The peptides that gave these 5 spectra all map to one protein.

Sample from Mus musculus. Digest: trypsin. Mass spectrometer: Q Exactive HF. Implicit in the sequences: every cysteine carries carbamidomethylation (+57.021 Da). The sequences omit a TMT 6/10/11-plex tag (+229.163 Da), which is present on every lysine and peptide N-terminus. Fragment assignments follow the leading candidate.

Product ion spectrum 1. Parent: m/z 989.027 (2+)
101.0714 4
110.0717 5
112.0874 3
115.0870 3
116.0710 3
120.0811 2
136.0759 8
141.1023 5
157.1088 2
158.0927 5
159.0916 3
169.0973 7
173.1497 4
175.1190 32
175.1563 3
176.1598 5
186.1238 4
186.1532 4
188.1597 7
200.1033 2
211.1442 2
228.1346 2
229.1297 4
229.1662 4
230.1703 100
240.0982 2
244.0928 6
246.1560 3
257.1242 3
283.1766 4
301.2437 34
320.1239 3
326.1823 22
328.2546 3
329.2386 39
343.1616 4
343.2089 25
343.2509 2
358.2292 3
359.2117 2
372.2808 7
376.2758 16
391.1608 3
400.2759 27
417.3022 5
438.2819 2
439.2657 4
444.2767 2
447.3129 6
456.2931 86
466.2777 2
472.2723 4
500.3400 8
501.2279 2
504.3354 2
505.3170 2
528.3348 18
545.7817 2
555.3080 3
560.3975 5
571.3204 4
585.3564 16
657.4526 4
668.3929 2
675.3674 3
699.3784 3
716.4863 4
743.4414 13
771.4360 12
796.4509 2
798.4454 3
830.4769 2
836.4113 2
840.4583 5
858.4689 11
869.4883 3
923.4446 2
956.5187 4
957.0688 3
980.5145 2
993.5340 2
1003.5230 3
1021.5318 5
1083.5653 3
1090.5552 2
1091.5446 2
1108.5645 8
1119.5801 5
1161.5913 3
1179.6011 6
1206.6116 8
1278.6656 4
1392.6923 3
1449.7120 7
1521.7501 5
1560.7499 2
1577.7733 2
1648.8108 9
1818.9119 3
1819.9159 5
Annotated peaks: 101.0714 [Q immonium]; 112.0874 [R-17 immonium]; 136.0759 [Y immonium]; 141.1023 [internal PA-28]; 157.1088 [y1-18]; 158.0927 [y1-17]; 159.0916 [W immonium]; 169.0973 [internal PA]; 175.1190 [y1]; 200.1033 [internal AQ]; 211.1442 [internal IP]; 228.1346 [internal VQ]; 229.1297 [y2-17]; 230.1703 [whole tag]; 244.0928 [internal QD]; 246.1560 [y2]; 257.1242 [internal AQG]; 301.2437 [a1]; 326.1823 [y3-17]; 329.2386 [b1]; 343.1616 [internal VQD]; 343.2089 [y3]; 372.2808 [a2]; 400.2759 [b2]; 438.2819 [y4-18]; 439.2657 [y4-17]; 456.2931 [y4]; 500.3400 [a3]; 528.3348 [b3]; 571.3204 [y5]; 585.3564 [b4]; 699.3784 [y6]; 743.4414 [a5]; 771.4360 [b5]; 798.4454 [y7]; 830.4769 [a6]; 840.4583 [b6-18]; 858.4689 [b6]; 869.4883 [y8]; 956.5187 [y9]; 980.5145 [p-17^2+]; 993.5340 [a7]; 1003.5230 [b7-18]; 1021.5318 [b7]; 1090.5552 [b8-18]; 1091.5446 [b8-17]; 1108.5645 [b8]; 1119.5801 [y10]; 1161.5913 [b9-18]; 1179.6011 [b9]; 1206.6116 [y11]; 1278.6656 [b10]; 1392.6923 [y12]; 1449.7120 [y13]; 1521.7501 [b12]; 1560.7499 [y14-17]; 1577.7733 [y14]; 1648.8108 [y15]
ID: VAQGWSYSAVQDIPAR 99%

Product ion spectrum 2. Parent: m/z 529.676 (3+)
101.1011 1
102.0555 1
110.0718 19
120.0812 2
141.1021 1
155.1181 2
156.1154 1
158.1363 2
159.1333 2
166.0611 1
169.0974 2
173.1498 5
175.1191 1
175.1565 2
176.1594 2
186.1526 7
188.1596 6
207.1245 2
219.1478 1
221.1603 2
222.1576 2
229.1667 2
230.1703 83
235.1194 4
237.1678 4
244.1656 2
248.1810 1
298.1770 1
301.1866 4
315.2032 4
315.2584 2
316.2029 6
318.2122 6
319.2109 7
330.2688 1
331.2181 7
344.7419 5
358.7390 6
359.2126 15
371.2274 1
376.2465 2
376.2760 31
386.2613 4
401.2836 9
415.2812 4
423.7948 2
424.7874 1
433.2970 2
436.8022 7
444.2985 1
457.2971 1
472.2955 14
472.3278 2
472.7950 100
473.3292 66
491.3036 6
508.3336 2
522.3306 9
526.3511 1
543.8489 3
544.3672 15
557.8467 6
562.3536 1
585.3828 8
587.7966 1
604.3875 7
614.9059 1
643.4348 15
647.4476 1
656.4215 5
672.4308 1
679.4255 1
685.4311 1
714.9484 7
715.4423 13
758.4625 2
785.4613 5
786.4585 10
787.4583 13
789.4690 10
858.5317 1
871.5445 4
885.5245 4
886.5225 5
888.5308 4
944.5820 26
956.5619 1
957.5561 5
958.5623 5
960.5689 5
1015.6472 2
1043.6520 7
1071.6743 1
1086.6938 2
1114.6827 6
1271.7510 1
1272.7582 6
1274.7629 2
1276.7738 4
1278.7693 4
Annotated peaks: 102.0555 [E immonium]; 141.1021 [internal AP-28]; 169.0974 [internal AP]; 230.1703 [whole tag]; 237.1678 [y2^2+]; 331.2181 [a1]; 358.7390 [b2^2+]; 359.2126 [b1]; 376.2760 [y1]; 415.2812 [b3^2+]; 472.7950 [b4^2+]; 473.3292 [y2]; 522.3306 [b5^2+]; 544.3672 [y3]; 557.8467 [b6^2+]; 614.9059 [y7^2+]; 643.4348 [y4]; 758.4625 [y5]; 871.5445 [y6]; 944.5820 [b4]; 1043.6520 [b5]; 1086.6938 [a6]; 1114.6827 [b6]
ID: EKLDVAPK 99%

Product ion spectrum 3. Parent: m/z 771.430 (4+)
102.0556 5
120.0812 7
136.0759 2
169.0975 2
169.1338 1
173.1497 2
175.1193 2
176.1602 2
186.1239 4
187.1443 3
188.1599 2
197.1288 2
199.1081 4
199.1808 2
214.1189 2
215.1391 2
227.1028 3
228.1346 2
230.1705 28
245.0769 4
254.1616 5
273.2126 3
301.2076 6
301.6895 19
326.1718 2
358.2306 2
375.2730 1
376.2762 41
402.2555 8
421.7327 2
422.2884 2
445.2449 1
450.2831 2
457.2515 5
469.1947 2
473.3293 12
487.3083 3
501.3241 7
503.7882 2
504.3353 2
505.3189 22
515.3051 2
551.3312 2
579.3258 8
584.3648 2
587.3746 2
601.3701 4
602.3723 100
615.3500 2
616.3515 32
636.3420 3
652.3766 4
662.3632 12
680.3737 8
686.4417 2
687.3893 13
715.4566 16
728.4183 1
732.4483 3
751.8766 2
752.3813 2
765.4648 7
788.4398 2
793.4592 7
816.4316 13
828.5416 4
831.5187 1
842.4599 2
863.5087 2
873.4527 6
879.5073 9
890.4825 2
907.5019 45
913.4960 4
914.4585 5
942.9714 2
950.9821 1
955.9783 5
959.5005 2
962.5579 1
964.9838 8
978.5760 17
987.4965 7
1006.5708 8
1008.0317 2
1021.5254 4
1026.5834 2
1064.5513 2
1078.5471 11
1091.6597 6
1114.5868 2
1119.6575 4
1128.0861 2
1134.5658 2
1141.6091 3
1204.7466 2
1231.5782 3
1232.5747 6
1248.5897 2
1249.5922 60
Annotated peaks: 102.0556 [E immonium]; 120.0812 [F immonium]; 169.1338 [internal PV-28]; 186.1239 [internal NV-28]; 187.1443 [internal TL-28]; 197.1288 [internal PV]; 199.1081 [internal PE-28]; 214.1189 [internal NV]; 215.1391 [internal TL]; 227.1028 [internal PE]; 228.1346 [internal LN]; 230.1705 [whole tag]; 254.1616 [internal PR]; 273.2126 [a1]; 301.2076 [b1]; 301.6895 [y3^2+]; 326.1718 [internal PVE]; 358.2306 [y4^2+]; 376.2762 [y1]; 402.2555 [b2]; 450.2831 [internal PRPV]; 473.3293 [a3]; 487.3083 [y2-18]; 501.3241 [b3]; 505.3189 [y2]; 579.3258 [internal PRPVE]; 584.3648 [y3-18]; 602.3723 [y3]; 616.3515 [b4]; 680.3737 [internal PRPVET]; 687.3893 [b5]; 715.4566 [y4]; 751.8766 [b12^2+]; 752.3813 [b12^2+ isotope]; 788.4398 [a6]; 816.4316 [b6]; 828.5416 [y5]; 873.4527 [b7]; 914.4585 [b15^2+]; 955.9783 [b16-18^2+]; 959.5005 [a8]; 964.9838 [b16^2+]; 987.4965 [b8]; 1021.5254 [b17^2+]; 1078.5471 [b18^2+]; 1128.0861 [b19^2+]; 1134.5658 [b9]; 1231.5782 [b10-18]; 1232.5747 [b10-17]; 1249.5922 [b10]
ID: ATVDAEGNFDPRPVETLNVIIPEK 99%

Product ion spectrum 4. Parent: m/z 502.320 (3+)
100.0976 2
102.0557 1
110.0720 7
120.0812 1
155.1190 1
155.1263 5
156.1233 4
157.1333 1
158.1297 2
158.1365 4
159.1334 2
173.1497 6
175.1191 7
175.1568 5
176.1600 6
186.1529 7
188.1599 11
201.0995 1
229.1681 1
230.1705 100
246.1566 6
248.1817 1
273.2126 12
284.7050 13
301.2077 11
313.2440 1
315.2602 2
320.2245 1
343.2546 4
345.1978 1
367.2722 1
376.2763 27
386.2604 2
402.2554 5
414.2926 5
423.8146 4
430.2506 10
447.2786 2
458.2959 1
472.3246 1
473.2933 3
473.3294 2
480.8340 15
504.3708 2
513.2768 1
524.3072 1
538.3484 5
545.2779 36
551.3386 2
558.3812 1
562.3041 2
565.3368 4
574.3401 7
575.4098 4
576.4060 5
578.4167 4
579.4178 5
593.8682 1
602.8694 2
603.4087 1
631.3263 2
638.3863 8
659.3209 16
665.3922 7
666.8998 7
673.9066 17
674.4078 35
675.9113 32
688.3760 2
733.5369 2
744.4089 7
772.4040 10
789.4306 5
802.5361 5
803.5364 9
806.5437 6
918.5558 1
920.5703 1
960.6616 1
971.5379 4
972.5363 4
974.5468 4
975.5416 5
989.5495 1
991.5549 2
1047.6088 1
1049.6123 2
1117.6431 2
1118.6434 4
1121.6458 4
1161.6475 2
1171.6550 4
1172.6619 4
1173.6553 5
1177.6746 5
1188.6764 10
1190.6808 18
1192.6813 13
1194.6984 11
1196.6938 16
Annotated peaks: 102.0557 [E immonium]; 230.1705 [whole tag]; 273.2126 [a1]; 301.2077 [b1]; 367.2722 [y2^2+]; 376.2763 [y1]; 402.2554 [a2]; 423.8146 [y3^2+]; 430.2506 [b2]; 472.3246 [y4-17^2+]; 480.8340 [y4^2+]; 538.3484 [y5^2+]; 545.2779 [b3]; 565.3368 [b6^2+]; 593.8682 [y6-18^2+]; 602.8694 [y6^2+]; 631.3263 [a4]; 659.3209 [b4]; 733.5369 [y2]; 744.4089 [a5]; 772.4040 [b5]; 960.6616 [y4]
ID: AEDNLKK 90%

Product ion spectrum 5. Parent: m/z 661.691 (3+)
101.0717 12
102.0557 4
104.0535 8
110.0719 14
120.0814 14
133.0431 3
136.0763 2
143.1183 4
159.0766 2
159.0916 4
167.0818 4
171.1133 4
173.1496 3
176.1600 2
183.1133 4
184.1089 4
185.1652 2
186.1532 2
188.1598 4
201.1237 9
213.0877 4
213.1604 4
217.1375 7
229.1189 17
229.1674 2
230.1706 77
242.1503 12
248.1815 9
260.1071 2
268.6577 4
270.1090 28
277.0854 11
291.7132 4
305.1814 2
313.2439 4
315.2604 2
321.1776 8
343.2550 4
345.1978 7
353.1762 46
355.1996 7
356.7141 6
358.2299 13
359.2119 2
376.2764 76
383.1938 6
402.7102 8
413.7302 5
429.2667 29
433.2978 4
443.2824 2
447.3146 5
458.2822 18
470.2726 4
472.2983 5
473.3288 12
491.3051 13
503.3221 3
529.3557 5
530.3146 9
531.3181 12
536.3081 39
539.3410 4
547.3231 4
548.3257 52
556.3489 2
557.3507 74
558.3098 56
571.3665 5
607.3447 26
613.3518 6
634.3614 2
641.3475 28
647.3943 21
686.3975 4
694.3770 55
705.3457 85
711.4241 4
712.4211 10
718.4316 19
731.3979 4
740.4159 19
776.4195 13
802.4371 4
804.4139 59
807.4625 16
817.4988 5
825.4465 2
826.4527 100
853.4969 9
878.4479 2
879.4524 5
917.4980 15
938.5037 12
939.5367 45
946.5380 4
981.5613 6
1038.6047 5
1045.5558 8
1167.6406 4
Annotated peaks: 101.0717 [Q immonium]; 102.0557 [E immonium]; 104.0535 [M immonium]; 133.0431 [C(cam) immonium]; 230.1706 [whole tag]; 268.6577 [y2^2+]; 358.2299 [b2]; 376.2764 [y1]; 429.2667 [b3]; 530.3146 [a4]; 536.3081 [y2]; 558.3098 [b4]; 607.3447 [y3]; 641.3475 [b5-64]; 694.3770 [y4]; 705.3457 [b5]; 740.4159 [b6-64]; 776.4195 [a6]; 804.4139 [b6]; 807.4625 [y5]; 853.4969 [b7-64]; 917.4980 [b7]; 938.5037 [y6]; 981.5613 [b8-64]; 1045.5558 [b8]
ID: GAAEM[Oxidation]VLQMISACK 99%
Likely also present: DIVPGDIVEVAVGDK [z=3] - 458.2822 [b2]; 491.3051 [y2]; 548.3257 [y3]; 557.3507 [b3]; 647.3943 [y4]; 711.4241 [b5]; 718.4316 [y5]; 817.4988 [y6]; 826.4527 [b6]; 939.5367 [b7]; 946.5380 [y7]; 1038.6047 [b8]; 1167.6406 [b9]

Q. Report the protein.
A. Ryanodine receptor 1 (Ryr1, E9PZQ0).